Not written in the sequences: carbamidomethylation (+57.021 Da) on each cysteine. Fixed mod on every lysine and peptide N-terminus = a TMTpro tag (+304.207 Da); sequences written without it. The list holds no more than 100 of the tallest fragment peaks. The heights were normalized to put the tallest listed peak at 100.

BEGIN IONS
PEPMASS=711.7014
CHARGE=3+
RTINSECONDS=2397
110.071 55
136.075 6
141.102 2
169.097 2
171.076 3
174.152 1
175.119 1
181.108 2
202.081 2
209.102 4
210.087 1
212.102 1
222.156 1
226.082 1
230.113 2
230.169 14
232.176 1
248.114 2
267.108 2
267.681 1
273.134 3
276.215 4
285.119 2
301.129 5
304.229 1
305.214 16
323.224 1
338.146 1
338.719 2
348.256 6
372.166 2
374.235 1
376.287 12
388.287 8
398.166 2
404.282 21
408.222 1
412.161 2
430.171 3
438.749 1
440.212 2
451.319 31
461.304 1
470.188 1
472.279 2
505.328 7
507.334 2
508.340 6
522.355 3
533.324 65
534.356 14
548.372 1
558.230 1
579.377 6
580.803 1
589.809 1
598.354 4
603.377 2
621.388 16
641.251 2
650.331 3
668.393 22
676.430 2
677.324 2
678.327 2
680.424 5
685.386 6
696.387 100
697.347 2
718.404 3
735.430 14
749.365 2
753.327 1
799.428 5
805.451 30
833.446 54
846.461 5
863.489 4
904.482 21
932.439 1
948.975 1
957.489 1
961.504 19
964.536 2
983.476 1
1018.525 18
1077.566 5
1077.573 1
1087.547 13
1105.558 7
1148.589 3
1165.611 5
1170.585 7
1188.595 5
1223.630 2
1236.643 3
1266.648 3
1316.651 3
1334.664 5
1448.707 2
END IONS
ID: VEYHAGGSTQNSM[+15.9949]K (0.99)
Molecular formula: C78[13C]14H147N21[15N]4O30S
Calculated mass: 2132.0817 Da
Explained intensity: 81%
Backbone bonds with an ion: 12 of 13
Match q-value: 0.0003
From protein: Adenosine kinase (Adk, P55264)
Position in protein: 74-87
Taxon: Mus musculus
Precursor neutral mass: 2132.082 Da
Residues whose order the peaks leave open: T9-Q10
Annotated peaks: 110.071 -> Imm-H; 136.075 -> Imm-Y; 181.108 -> internal HA-CO; 202.081 -> internal NS; 209.102 -> internal HA; 212.102 -> internal TQ-H2O; 230.113 -> internal TQ; 273.134 -> internal YH-CO; 301.129 -> internal YH; 305.214 -> tag ion; 372.166 -> internal YHA; 376.287 -> a1; 404.282 -> b1; 408.222 -> b4-H2O 2+; 412.161 -> internal EYH-H2O; 430.171 -> internal EYH; 451.319 -> y1; 505.328 -> a2; 533.324 -> b2; 534.356 -> y2-CH4SO; 598.354 -> y2; 621.388 -> y3-CH4SO; 668.393 -> a3; 685.386 -> y3; 696.387 -> b3; 735.430 -> y4-CH4SO; 799.428 -> y4; 805.451 -> a4; 833.446 -> b4; 863.489 -> y5-CH4SO; 904.482 -> b5; 961.504 -> b6; 964.536 -> y6-CH4SO; 1018.525 -> b7; 1077.566 -> a8; 1087.547 -> b8-H2O; 1105.558 -> b8; 1165.611 -> y9-CH4SO; 1188.595 -> b9-H2O; 1236.643 -> y10-CH4SO; 1316.651 -> b10-H2O; 1334.664 -> b10; 1448.707 -> b11

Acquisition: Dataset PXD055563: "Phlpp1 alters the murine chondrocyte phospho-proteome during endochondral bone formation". Source species: Mus musculus. The sample: material: chondrocytes; extract: total protein (unenriched); fraction: 02. The proteins had been digested by trypsin. MS/MS acquired on Orbitrap Fusion Lumos.